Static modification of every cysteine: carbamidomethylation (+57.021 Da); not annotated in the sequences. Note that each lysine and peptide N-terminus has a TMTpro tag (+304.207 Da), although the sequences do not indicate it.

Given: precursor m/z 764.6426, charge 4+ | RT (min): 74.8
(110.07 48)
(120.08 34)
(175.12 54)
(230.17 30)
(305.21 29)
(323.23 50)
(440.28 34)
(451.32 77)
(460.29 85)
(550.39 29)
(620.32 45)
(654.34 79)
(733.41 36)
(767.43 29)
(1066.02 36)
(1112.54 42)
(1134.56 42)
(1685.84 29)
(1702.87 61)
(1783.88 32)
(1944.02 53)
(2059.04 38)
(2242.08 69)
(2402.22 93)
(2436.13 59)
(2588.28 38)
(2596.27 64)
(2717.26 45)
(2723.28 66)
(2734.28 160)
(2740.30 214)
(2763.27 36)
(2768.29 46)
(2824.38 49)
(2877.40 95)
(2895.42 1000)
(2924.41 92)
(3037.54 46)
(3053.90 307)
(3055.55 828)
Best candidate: YADLTEDQLPSCESLKDTIAR and a sodium ion in place of a proton (+21.982 Da), position not fixed by the fragments
Estimated probability: 0.40
Observed mass: 3054.541 Da
Labelled peaks: 175.12 -> y(1); 460.29 -> y(4); 1702.87 -> y(12); 1944.02 -> y(14); 2059.04 -> y(15); 2402.22 -> y(18); 2588.28 -> y(20); 654.34 -> b(3); 767.43 -> b(4); 1112.54 -> b(7); 2596.27 -> b(17); 1685.84 -> y(12)-NH3; 440.28 -> a(1); 3055.55 -> precursor; 305.21 -> cleaved tag

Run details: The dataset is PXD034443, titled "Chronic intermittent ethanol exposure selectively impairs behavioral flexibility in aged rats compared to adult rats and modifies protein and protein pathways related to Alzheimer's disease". The sample analysed here came from Rattus norvegicus. Digestion enzyme: trypsin. Tandem mass spectra were obtained on Q Exactive HF.